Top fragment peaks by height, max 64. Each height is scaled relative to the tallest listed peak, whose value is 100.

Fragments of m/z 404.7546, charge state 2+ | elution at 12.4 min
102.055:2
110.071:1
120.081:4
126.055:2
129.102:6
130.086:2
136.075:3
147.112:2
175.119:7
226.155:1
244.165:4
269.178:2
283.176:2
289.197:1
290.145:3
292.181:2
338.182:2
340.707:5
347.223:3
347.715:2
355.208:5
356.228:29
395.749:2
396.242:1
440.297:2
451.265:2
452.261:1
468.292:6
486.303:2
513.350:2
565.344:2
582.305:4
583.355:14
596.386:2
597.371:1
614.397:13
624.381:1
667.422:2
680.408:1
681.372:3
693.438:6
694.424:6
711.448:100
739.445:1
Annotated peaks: no assignments
Shortlist: no peptide assigned
Observed mass: 807.495 Da

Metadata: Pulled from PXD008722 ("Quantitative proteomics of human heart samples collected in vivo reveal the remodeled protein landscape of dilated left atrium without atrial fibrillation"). Origin (species): Homo sapiens. Recorded for this sample: material: right atrium biopsy; clinical group: mitral valve regurgitation; fraction: 3. Protease used: trypsin. Recorded with HCD fragmentation (instrument: Q Exactive).